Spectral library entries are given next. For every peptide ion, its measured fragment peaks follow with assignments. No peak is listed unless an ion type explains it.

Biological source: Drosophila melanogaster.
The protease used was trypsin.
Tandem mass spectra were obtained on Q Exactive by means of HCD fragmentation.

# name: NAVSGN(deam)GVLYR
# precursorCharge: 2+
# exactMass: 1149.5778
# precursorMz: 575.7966
ProductMz	RA	annotation
136.076	0.643	imm(Y)
158.092	0.785	a2
175.119	0.813	y1
186.087	0.852	b2
285.155	0.346	b3
607.356	0.591	y5
779.405	0.275	y7
866.436	1.000	y8
965.502	0.235	y9
//
Conf.: 95%

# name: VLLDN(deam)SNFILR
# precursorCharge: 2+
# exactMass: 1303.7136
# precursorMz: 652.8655
ProductMz	RA	annotation
120.081	0.548	imm(F)
175.119	0.182	y1
185.165	1.000	a2
199.180	0.164	internal-LL-CO
201.123	0.084	internal-LD-CO
213.160	0.660	b2
227.175	0.070	internal-LL
229.118	0.067	internal-LD
288.203	0.073	y2
401.287	0.054	y3
548.355	0.049	y4
662.397	0.084	y5
749.430	0.466	y6
864.456	0.551	y7
979.482	0.609	y8
1092.567	0.453	y9
//
Conf.: 99%

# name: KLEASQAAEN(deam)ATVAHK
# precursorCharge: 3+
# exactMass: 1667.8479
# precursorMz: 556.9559
ProductMz	RA	annotation
101.071	0.319	imm(Q)
102.055	0.512	imm(E)
110.071	1.000	imm(H)
115.087	0.188	internal-AA-CO
129.102	0.852	y1-H2O
130.086	0.289	y1-NH3
143.081	0.311	internal-AA
147.113	0.288	y1
155.081	0.253	internal-AT-H2O
159.076	0.230	internal-AS
173.092	0.252	internal-AT
209.103	0.207	internal-AH
216.097	0.151	internal-SQ
266.160	0.221	y2-H2O
284.172	0.443	y2
320.175	0.251	b6-H2O++
355.208	0.372	y3
364.700	0.157	b7++
454.275	0.153	y4
511.285	0.167	b5-H2O
555.326	0.345	y5
626.362	0.187	y6
657.358	0.437	b6
728.393	0.608	b7
741.386	0.604	y7
799.423	0.201	b8
852.413	0.228	y8-H2O
870.432	0.321	y8
941.461	0.188	y9
//
Conf.: 99%

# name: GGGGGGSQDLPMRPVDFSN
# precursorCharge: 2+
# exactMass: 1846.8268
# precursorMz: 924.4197
ProductMz	RA	annotation
120.081	0.122	imm(F)
133.061	0.129	y1
172.072	0.052	b3
203.066	0.067	y2-NH3
220.093	0.199	y2
229.094	0.054	b4
235.107	0.071	internal-FS
286.115	0.071	b5
312.157	0.081	internal-PVD
325.124	0.114	b6-H2O
385.202	0.088	internal-PMR
412.157	0.132	b7-H2O
540.215	0.073	b8-H2O
558.228	0.052	b8
655.241	0.081	b9-H2O
673.251	0.089	b9
678.310	0.095	y6
696.350	0.227	internal-PMRPVD
768.327	0.118	b10-H2O
786.335	0.067	b10
834.408	0.098	y7
1045.479	0.272	y9-NH3
1062.503	1.000	y9
1158.562	0.074	y10-NH3
1170.528	0.108	b13
1175.586	0.211	y10
1273.593	0.050	y11-NH3
1290.613	0.161	y11
1401.652	0.060	y12-NH3
1418.677	0.056	y12
1481.681	0.074	b16
//
Conf.: 99%